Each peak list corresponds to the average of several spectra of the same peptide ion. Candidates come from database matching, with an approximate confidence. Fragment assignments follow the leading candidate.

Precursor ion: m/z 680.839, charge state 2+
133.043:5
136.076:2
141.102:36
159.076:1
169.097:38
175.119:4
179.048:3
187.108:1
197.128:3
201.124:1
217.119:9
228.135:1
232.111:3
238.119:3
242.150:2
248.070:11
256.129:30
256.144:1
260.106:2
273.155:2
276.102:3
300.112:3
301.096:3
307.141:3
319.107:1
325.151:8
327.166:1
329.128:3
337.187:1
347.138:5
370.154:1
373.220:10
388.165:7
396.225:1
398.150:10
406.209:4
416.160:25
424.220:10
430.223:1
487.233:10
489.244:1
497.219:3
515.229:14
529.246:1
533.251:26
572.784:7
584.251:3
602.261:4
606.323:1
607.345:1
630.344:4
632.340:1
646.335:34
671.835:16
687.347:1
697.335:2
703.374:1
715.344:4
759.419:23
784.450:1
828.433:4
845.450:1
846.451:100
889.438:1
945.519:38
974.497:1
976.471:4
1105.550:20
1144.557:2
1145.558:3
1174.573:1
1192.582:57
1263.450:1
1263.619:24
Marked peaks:
217.12,y2 +PT
373.22,y3 +R
533.25,y4 +C[+57.0215]
646.34,y5 +L
759.42,y6 +L
846.45,y7 +S
945.52,y8 +V
1105.55,y9 +C[+57.0215]
1192.58,y10 +S
1263.62,y11 +A
169.10,b2 +PA
256.13,b3 +S
416.16,b4 +C[+57.0215]
515.23,b5 +V
602.26,b6 +S
715.34,b7 +L
828.43,b8 +L
1144.56,b10 +C[+57.0215]R
572.78,b10²⁺
1174.57,y10-H2O
238.12,b3-H2O
398.15,b4-H2O
497.22,b5-H2O
584.25,b6-H2O
697.34,b7-H2O
141.10,a2
228.14,a3
388.17,a4
487.23,a5
687.35,a7
671.84,parent-H2O²⁺
159.08,internal-AS
187.11,internal-VS
201.12,internal-SL
232.11,internal-C[+57.0215]V-CO
248.07,internal-SC[+57.0215]
260.11,internal-C[+57.0215]V
301.10,internal-ASC[+57.0215]-H2O
319.11,internal-ASC[+57.0215]
329.13,internal-SC[+57.0215]V-H2O
347.14,internal-SC[+57.0215]V
430.22,internal-LC[+57.0215]R
133.04,imm(C(cam))
1145.56,b10 M+1
Interpretation: PASC[+57.0215]VSLLC[+57.0215]RPT - near certain
Matched intensity: 89%
From protein: Keratin-associated protein 10-3 (KRTAP10-3, P60369)
Species: Homo sapiens

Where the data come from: Species of origin: Homo sapiens. Dissociation method: HCD.